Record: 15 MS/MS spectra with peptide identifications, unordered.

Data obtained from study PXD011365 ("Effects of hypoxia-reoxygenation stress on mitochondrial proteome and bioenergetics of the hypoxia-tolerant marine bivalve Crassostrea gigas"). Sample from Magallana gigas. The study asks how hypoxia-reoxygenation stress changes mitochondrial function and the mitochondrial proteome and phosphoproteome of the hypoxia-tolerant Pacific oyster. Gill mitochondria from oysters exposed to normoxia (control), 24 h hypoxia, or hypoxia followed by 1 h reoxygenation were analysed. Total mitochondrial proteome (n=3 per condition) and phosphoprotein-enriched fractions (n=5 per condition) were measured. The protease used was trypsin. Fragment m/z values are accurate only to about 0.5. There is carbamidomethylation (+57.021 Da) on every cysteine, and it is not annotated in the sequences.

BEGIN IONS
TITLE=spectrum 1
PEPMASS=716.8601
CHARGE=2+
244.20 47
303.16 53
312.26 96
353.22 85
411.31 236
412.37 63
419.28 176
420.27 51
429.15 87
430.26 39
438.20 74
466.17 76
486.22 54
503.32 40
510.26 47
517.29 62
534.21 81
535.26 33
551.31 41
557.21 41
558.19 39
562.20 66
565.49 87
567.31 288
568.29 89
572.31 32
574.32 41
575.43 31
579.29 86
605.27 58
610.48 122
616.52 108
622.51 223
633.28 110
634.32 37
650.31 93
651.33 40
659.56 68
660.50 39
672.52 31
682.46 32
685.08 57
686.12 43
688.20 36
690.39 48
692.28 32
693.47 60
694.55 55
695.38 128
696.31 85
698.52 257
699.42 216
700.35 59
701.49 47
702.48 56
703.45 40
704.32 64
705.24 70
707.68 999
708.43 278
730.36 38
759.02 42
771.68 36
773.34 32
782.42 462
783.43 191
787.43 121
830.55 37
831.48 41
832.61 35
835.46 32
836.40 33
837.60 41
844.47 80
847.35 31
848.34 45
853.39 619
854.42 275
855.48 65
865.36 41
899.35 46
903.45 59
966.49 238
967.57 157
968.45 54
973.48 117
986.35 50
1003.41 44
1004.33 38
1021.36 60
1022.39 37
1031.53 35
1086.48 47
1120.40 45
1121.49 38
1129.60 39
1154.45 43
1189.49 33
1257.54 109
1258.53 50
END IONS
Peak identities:
707.68 → p-H2O^2
853.39 → y8
782.42 → y7
567.31 → y5
854.42 → y8 M+1
966.49 → y9
411.31 → y3
622.51 → y11^2
783.43 → y7 M+1
967.57 → y9 M+1
695.38 → y6
633.28 → b6-NH3
1257.54 → b12
312.26 → y2
650.31 → b6
568.29 → y5 M+1
565.49 → y10^2
579.29 → b5
466.17 → b4
438.20 → a4
562.20 → b5-NH3
412.37 → y3 M+1
303.16 → b3
1258.53 → b12 M+1
510.26 → y4
848.34 → b8-NH3
1003.41 → b10-H2O
551.31 → a5
865.36 → b8
651.33 → b6 M+1
1129.60 → y10
634.32 → b6-NH3 M+1
836.40 → y8-NH3
835.46 → y8-H2O
847.35 → b8-H2O
Leading candidate: GMNYLASQGVVHR picked at isotope +1 [90%] / QSMIENNVSSVPK [5%]
Observed mass: 1431.706 Da (M+1 peak)

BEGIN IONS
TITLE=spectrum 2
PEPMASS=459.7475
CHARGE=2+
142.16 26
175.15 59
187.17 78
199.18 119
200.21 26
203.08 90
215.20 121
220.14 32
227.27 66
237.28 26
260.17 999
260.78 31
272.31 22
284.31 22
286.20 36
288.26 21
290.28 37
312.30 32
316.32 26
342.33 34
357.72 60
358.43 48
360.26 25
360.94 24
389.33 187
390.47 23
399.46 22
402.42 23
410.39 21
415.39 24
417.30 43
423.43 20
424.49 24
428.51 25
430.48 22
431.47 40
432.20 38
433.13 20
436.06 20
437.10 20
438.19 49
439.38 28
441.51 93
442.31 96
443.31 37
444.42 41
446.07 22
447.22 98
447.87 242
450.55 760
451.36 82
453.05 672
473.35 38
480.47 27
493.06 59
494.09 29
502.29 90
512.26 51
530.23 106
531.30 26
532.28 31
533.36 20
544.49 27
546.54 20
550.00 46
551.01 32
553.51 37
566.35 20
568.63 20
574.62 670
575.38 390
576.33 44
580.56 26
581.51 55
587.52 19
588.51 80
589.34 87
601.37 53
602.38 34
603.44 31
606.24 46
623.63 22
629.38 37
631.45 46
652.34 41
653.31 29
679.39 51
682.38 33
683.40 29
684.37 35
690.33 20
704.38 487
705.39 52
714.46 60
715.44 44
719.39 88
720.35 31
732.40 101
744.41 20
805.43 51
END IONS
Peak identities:
450.55 → p-H2O^2
704.38 → y6
389.33 → y3
215.20 → b2
530.23 → b5
502.29 → y4
589.34 → y5
187.17 → a2
175.15 → y1
705.39 → y6 M+1
805.43 → y7
512.26 → b5-H2O
417.30 → b4
629.38 → b6
531.30 → b5 M+1
390.47 → y3 M+1
744.41 → b7
Leading candidate: LTDSIVDR [99%]
Mass error: -1.5 ppm; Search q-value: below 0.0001; Observed mass: 917.480 Da

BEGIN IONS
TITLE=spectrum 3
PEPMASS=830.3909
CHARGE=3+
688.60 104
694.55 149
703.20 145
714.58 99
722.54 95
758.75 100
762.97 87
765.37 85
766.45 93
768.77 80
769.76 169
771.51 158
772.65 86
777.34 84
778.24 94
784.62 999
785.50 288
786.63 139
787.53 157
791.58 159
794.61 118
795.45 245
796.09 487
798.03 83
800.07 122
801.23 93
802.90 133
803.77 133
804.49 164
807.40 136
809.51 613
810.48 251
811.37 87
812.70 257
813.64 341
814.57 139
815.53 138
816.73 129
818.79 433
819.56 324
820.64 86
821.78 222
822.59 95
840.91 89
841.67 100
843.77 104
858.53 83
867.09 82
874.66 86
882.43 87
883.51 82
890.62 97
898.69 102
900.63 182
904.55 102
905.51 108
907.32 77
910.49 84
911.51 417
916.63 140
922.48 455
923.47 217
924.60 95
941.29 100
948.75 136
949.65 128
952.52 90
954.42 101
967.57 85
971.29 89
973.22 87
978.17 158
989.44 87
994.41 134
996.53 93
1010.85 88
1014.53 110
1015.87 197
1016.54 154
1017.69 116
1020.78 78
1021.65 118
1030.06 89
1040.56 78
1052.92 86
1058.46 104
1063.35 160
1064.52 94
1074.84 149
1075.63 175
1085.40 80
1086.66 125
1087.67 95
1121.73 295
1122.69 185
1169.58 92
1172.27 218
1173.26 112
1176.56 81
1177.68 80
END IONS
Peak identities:
784.62 → b14^2
809.51 → y7
922.48 → y8
810.48 → y7 M+1
923.47 → y8 M+1
771.51 → b8
916.63 → y15^2
772.65 → b8 M+1
1085.40 → y9
Leading candidate: IGEGETALEYLNNYLDTCNATK [90%]
Mass error: +3.2 ppm; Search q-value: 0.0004; Observed mass: 2488.151 Da

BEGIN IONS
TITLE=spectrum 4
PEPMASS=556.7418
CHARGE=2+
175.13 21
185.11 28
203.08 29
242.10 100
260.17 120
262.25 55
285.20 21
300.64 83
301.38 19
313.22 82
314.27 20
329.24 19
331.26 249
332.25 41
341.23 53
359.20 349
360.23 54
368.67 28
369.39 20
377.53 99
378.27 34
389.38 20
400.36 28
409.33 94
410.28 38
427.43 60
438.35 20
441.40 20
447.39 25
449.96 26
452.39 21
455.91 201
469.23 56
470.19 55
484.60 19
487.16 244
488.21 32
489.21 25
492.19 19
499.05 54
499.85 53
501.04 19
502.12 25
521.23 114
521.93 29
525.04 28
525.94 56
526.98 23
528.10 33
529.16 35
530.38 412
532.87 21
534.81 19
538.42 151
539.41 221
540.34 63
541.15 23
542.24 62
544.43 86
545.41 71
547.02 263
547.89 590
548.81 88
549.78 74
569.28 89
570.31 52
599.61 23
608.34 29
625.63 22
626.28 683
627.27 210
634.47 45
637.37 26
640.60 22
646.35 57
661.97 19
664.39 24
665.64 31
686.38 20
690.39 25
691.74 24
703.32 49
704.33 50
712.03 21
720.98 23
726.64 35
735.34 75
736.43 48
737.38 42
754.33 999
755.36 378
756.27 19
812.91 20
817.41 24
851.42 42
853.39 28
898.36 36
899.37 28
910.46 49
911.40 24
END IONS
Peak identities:
754.33 → y6
626.28 → y5
547.89 → p-H2O^2
755.36 → y6 M+1
359.20 → b4
331.26 → a4
487.16 → b5
627.27 → y5 M+1
455.91 → y8^2
260.17 → b3
242.10 → b3-H2O
409.33 → y3
569.28 → y4
469.23 → b5-H2O
262.25 → y2
360.23 → b4 M+1
341.23 → b4-H2O
704.33 → b7
910.46 → y8
851.42 → b8
488.21 → b5 M+1
203.08 → b2
608.34 → y5-H2O
185.11 → b2-H2O
853.39 → y7
911.40 → y8 M+1
686.38 → b7-H2O
Leading candidate: DSGVQGCFSR [99%]
Mass error: -2.3 ppm; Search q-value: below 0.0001; Observed mass: 1111.469 Da

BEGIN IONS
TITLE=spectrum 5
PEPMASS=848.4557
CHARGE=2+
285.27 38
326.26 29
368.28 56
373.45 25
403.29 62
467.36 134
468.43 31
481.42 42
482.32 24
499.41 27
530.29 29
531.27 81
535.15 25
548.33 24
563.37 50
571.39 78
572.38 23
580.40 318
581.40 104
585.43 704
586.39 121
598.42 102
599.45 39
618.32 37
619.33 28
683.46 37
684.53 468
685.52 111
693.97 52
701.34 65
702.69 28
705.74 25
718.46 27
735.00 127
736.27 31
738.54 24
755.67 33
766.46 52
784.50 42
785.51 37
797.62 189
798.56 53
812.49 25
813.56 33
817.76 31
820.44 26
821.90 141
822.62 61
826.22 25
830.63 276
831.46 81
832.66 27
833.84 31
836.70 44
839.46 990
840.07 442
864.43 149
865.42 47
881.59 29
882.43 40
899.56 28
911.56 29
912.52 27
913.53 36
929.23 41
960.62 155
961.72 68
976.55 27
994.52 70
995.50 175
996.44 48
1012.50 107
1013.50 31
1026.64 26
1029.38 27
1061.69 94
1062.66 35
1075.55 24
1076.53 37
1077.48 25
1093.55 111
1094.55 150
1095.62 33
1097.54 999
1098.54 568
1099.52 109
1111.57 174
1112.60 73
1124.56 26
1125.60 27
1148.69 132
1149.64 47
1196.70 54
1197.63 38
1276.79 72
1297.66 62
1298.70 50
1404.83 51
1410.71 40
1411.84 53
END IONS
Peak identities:
839.46 → p-H2O^2
585.43 → y5
684.53 → y6
797.62 → y7
995.50 → b8-NH3
1111.57 → b9
960.62 → y8
1094.55 → b9-NH3
1148.69 → y10
586.39 → y5 M+1
685.52 → y6 M+1
1093.55 → b9-H2O
1012.50 → b8
1061.69 → y9
531.27 → b4-NH3
1112.60 → b9 M+1
1276.79 → y11
994.52 → b8-H2O
961.72 → y8 M+1
403.29 → b3-NH3
798.56 → y7 M+1
1404.83 → y12
996.44 → b8-NH3 M+1
1149.64 → y10 M+1
784.50 → y13^2
882.43 → b7-NH3
618.32 → b5-NH3
1062.66 → y9 M+1
1095.62 → b9-NH3 M+1
736.27 → b6
1013.50 → b8 M+1
530.29 → b4-H2O
899.56 → b7
373.45 → y3
548.33 → b4
Leading candidate: QYQQSTYIVPDIIK [90%]
Mass error: +5.3 ppm; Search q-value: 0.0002; Observed mass: 1694.897 Da

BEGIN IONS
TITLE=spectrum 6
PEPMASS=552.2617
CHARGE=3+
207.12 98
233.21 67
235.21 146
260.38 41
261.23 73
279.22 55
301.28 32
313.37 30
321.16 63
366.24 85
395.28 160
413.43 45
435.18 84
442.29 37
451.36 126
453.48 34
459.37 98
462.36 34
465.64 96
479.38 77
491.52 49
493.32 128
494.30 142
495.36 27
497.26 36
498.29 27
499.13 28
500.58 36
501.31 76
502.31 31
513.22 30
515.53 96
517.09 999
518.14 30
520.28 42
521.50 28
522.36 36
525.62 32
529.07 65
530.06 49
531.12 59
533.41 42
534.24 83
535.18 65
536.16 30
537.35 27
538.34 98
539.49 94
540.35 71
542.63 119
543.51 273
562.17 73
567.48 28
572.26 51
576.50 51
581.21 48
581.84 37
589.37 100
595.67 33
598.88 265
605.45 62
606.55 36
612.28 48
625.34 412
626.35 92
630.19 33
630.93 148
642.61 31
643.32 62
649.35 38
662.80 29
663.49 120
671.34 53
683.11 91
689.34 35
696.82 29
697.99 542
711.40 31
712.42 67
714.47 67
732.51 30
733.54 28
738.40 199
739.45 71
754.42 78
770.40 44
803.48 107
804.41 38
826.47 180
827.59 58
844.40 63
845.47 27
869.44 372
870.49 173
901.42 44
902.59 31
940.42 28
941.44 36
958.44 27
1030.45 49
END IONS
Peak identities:
697.99 → y12^2
625.34 → y5
598.88 → y10^2
395.28 → y3
630.93 → b11^2
494.30 → y4
451.36 → b8^2
459.37 → b4
538.34 → b5-H2O
626.35 → y5 M+1
261.23 → b2
233.21 → a2
1030.45 → b9
901.42 → b8
902.59 → b8 M+1
495.36 → y4 M+1
Leading candidate: FIPTPCNAEMVYGR [99%]
Mass error: -0.6 ppm; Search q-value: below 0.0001; Observed mass: 1653.763 Da

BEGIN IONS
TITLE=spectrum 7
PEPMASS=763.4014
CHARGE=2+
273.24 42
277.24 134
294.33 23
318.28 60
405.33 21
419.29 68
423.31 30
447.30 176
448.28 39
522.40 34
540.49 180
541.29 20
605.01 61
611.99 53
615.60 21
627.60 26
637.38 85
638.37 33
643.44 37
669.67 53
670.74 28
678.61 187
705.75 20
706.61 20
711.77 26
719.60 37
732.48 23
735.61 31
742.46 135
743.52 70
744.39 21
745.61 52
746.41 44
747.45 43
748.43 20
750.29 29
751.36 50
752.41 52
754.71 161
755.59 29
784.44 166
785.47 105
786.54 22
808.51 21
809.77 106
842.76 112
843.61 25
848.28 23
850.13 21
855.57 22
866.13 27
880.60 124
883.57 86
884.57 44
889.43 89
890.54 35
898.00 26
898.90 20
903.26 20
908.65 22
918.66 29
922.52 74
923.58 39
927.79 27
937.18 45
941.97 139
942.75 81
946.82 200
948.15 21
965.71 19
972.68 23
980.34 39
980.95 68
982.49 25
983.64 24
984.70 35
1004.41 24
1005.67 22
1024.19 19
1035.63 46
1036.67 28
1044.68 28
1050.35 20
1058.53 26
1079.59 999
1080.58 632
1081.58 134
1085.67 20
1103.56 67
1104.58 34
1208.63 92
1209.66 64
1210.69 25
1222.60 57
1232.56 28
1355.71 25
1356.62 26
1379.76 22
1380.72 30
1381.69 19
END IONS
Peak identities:
1079.59 → y9
1080.58 → y9 M+1
678.61 → y11^2
540.49 → y9^2
447.30 → b4
784.44 → y6
754.71 → p-H2O^2
742.46 → b7
277.24 → y2-NH3
785.47 → y6 M+1
1208.63 → y10
889.43 → b8
883.57 → y7
637.38 → y5
743.52 → b7 M+1
419.29 → a4
1103.56 → b10
1209.66 → y10 M+1
318.28 → b3
884.57 → y7 M+1
448.28 → b4 M+1
643.44 → b6
890.54 → b8 M+1
1104.58 → b10 M+1
522.40 → y4
638.37 → y5 M+1
423.31 → y3
1356.62 → y11 M+1
1355.71 → y11
982.49 → y8
294.33 → y2
1379.76 → b12
405.33 → y3-H2O
1085.67 → b10-H2O
Leading candidate: GLFEPVVFDVEFK [99%]
Mass error: +1.2 ppm; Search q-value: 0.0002; Observed mass: 1524.788 Da

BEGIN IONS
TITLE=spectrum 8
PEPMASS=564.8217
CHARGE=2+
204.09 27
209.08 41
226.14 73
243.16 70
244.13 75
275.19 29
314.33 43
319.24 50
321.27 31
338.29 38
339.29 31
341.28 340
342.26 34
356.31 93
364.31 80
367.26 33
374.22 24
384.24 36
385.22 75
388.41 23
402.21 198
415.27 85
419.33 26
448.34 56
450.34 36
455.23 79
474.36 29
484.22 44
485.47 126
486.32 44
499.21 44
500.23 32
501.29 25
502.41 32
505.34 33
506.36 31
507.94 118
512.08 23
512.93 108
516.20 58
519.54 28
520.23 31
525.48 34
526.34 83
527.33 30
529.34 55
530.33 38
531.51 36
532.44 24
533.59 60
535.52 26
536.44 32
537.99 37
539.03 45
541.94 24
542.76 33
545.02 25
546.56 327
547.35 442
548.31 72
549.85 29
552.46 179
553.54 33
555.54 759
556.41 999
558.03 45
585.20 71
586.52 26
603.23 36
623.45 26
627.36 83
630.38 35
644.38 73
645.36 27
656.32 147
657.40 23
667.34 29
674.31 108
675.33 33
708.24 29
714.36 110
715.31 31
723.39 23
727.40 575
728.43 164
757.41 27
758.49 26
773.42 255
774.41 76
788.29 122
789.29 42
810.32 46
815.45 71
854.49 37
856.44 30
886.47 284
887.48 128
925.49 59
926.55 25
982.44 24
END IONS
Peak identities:
555.54 → p-H2O^2
886.47 → y8
773.42 → y7
887.48 → y8 M+1
485.47 → b4
507.94 → y9^2
356.31 → b3
627.36 → y6-NH3
774.41 → y7 M+1
644.38 → y6
226.14 → b2-NH3
243.16 → b2
925.49 → b8
486.32 → b4 M+1
338.29 → b3-H2O
854.49 → b7
275.19 → y3
645.36 → y6 M+1
204.09 → y2
926.55 → b8 M+1
388.41 → y4
723.39 → b6-H2O
Leading candidate: NKLEQQLAGK [99%]
Mass error: -0.9 ppm; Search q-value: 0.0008; Observed mass: 1127.629 Da

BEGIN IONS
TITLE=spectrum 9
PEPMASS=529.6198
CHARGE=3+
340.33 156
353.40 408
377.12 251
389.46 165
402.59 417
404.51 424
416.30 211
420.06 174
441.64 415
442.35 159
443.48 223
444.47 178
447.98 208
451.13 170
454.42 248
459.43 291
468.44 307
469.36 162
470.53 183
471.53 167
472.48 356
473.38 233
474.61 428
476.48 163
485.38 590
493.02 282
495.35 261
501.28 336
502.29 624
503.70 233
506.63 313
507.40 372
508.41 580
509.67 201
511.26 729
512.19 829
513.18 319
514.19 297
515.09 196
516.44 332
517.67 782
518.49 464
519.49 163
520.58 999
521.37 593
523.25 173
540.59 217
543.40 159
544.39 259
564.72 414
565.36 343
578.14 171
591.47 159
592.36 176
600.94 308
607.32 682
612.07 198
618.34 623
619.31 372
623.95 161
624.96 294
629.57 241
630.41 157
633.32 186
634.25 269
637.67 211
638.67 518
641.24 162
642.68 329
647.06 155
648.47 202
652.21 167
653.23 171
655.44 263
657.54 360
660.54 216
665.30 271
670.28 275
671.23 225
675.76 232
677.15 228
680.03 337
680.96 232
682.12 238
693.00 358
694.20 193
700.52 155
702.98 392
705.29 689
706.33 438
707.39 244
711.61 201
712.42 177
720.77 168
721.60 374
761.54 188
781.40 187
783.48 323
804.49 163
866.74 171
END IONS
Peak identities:
705.29 → y7
618.34 → y6
485.38 → b9^2
402.59 → y8^2
353.40 → y7^2
680.03 → y13^2
783.48 → b7
459.43 → y9^2
670.28 → b6
804.49 → y8
Leading candidate: DLQEAILVSPMGVSK [90%]
Mass error: -0.6 ppm; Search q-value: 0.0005; Observed mass: 1585.838 Da

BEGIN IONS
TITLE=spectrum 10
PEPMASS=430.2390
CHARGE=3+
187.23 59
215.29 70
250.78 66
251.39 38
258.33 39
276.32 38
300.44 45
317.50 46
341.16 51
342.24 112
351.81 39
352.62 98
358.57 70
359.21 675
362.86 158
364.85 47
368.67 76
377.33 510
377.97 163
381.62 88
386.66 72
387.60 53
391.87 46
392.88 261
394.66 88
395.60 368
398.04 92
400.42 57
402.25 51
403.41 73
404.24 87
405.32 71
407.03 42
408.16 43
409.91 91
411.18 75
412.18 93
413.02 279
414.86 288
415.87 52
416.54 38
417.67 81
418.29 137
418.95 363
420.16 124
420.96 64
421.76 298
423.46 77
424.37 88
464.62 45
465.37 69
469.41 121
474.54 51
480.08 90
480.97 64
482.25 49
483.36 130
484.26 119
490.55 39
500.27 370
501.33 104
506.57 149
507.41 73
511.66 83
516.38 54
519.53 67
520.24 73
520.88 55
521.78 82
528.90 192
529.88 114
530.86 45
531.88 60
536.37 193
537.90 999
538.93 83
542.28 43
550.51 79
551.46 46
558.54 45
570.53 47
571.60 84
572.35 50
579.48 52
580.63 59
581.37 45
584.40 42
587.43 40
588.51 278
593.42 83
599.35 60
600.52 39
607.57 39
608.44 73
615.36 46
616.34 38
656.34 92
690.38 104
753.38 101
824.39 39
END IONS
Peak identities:
537.90 → y10^2
359.21 → y10^3
377.33 → y7^2
500.27 → y4
395.60 → b8^2
413.02 → y8^2 or y3
588.51 → y11^2
392.88 → y11^3
536.37 → b5
469.41 → y9^2
501.33 → y4 M+1
690.38 → b7
753.38 → y7
656.34 → y6
424.37 → p-H2O^3
215.29 → b2
465.37 → b4
599.35 → y5
824.39 → y8
Leading candidate: ITHLAPGVSHEK [99%]
Mass error: +1.3 ppm; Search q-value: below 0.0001; Observed mass: 1287.695 Da

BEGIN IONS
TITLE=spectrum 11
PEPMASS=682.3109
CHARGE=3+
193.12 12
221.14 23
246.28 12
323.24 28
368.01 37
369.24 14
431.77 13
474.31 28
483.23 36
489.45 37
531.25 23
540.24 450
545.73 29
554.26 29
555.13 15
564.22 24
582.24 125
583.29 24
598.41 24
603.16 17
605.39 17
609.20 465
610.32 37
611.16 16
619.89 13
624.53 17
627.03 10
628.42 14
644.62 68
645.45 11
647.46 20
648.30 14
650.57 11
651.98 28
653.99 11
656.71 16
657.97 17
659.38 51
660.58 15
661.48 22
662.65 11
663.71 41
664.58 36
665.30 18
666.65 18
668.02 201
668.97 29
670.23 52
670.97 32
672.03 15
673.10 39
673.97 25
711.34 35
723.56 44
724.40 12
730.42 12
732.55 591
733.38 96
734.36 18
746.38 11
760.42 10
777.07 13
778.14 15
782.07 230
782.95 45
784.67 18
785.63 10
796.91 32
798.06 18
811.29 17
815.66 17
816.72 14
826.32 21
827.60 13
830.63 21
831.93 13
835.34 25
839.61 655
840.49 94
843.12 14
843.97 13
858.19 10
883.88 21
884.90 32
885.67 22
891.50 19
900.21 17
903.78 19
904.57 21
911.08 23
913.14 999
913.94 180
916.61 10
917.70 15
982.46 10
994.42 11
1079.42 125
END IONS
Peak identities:
913.14 → y15^2
839.61 → y14^2
732.55 → y12^2
609.20 → y15^3
782.07 → y13^2
668.02 → y11^2
582.24 → b5
368.01 → b3
489.45 → y8^2
483.23 → b4
711.34 → b6
545.73 → y9^2
474.31 → y4
564.22 → b5-H2O
221.14 → b2
826.32 → b7
Leading candidate: GYFDVEDEIDEMKVEAR [99%]
Mass error: +0.7 ppm; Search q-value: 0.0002; Observed mass: 2043.911 Da

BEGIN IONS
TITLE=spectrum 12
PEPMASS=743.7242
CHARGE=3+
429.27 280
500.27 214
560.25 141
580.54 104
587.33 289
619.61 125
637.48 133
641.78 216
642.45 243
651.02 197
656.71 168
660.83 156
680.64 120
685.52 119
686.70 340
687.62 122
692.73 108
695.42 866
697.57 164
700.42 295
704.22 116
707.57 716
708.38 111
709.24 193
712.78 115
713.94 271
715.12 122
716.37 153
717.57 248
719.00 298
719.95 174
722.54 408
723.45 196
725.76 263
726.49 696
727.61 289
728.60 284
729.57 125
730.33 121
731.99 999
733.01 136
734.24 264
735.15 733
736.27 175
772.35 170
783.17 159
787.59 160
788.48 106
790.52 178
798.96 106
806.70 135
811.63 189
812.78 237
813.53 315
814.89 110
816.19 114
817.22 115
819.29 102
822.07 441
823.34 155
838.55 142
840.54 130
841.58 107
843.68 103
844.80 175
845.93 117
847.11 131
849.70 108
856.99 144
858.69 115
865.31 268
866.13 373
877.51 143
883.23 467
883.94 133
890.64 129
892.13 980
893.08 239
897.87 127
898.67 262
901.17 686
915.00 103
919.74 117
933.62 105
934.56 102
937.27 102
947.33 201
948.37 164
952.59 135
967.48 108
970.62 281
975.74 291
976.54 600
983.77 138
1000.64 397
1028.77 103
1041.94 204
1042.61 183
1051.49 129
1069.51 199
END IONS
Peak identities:
892.13 → b17-H2O^2
901.17 → b17^2
822.07 → b15^2
587.33 → y6
429.27 → y4
500.27 → y5
947.33 → y9
1069.51 → b10
787.59 → y8
637.48 → y12^2
788.48 → y8 M+1
915.00 → y17^2
Leading candidate: AVTESINQLINVCTVSAPGQK [90%]
Mass error: +1.7 ppm; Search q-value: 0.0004; Observed mass: 2228.151 Da

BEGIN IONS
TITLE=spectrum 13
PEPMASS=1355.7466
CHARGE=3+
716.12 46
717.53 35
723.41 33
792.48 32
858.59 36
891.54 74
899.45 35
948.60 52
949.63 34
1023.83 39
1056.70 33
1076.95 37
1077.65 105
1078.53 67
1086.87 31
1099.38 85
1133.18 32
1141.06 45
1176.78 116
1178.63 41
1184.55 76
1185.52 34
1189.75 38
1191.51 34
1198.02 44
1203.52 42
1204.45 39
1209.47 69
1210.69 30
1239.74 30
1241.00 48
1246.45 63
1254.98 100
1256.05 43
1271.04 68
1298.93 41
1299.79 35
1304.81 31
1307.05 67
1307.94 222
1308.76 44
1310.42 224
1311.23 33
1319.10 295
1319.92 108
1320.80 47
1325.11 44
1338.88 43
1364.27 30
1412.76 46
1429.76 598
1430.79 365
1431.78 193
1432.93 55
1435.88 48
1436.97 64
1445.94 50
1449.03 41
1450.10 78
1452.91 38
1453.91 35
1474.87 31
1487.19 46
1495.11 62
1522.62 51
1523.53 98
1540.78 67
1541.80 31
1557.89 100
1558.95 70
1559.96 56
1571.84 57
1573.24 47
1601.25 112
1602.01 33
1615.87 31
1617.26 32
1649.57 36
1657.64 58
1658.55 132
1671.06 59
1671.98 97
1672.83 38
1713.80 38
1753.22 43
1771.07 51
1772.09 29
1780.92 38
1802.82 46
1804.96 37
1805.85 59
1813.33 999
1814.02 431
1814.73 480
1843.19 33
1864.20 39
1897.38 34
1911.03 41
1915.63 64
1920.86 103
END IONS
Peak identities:
1813.33 → y35^2
1429.76 → y14
1814.73 → b17
1430.79 → y14 M+1
1319.10 → b25^2
1176.78 → y11
1077.65 → y10
1254.98 → b24^2
1557.89 → y15
1099.38 → y32-H2O^3
891.54 → y8
1558.95 → y15 M+1
1078.53 → y10 M+1
1671.06 → y16
1657.64 → y32^2
1449.03 → y28^2
1452.91 → b14
1453.91 → b14 M+1
1056.70 → b20^2
792.48 → y7
Leading candidate: QVNVPTINGVFGILPQHVPTLAVLQPGVVSVVVNDSETK [90%]
Mass error: -3.2 ppm; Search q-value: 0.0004; Observed mass: 4064.218 Da

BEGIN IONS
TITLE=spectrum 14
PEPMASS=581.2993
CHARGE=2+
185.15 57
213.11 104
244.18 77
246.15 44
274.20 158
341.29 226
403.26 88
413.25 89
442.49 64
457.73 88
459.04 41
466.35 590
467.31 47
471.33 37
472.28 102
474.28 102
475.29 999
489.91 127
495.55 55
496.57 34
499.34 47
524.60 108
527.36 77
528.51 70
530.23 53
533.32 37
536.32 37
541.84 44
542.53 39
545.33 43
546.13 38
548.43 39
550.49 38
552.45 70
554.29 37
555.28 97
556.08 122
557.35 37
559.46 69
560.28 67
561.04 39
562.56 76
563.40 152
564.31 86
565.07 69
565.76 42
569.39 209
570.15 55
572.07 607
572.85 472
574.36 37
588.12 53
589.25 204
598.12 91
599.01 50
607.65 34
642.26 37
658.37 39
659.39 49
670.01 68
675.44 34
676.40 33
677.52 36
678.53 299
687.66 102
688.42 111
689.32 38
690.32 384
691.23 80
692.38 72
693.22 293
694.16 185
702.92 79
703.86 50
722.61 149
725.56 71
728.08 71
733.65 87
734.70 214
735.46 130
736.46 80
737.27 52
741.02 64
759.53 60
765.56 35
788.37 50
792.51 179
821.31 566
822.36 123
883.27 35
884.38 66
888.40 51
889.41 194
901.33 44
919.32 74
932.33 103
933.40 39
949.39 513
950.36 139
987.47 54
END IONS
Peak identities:
475.29 → y8^2
572.07 → p-H2O^2
466.35 → y8-H2O^2
821.31 → y7
949.39 → y8
690.32 → y6
341.29 → b3
589.25 → y5
274.20 → y2
950.36 → y8 M+1
822.36 → y7 M+1
688.42 → b6
213.11 → b2
472.28 → b4
474.28 → y4
555.28 → b5-H2O
403.26 → y3
691.23 → y6 M+1
185.15 → a2
987.47 → b9
888.40 → b8
545.33 → a5
689.32 → b6 M+1
Leading candidate: IVQMTDAEVR [99%]
Mass error: -1.6 ppm; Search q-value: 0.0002; Observed mass: 1160.584 Da

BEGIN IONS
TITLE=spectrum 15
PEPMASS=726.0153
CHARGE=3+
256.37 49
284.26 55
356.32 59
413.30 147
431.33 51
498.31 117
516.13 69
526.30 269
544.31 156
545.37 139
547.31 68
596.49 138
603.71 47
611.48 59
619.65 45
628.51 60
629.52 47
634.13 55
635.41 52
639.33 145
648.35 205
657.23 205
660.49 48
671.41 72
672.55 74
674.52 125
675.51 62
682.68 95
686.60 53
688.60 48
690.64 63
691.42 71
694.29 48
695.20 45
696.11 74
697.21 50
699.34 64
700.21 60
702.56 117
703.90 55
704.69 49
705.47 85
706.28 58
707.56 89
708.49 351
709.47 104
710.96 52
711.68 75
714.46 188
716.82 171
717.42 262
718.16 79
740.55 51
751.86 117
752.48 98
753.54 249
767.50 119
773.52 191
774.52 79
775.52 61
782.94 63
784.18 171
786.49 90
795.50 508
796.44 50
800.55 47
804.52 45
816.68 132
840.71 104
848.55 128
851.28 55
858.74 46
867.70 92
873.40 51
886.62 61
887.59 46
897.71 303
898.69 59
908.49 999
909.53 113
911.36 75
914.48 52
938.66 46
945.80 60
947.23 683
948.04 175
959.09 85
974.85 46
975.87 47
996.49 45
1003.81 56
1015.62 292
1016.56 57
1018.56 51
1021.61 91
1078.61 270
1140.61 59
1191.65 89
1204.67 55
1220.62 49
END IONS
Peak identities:
1015.62 → b9 or b18^2
753.54 → y13^2
773.52 → y7
816.68 → b14^2
674.52 → y6
751.86 → b13^2
702.56 → b12^2
867.70 → y15^2
786.49 → b7
959.09 → b17^2
774.52 → y7 M+1
696.11 → y12^2
671.41 → b6
675.51 → y6 M+1
886.62 → y8
914.48 → b8
Leading candidate: IDDVDLDQTDCIVEGEVLK [99%]
Mass error: -0.6 ppm; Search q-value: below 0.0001; Observed mass: 2175.024 Da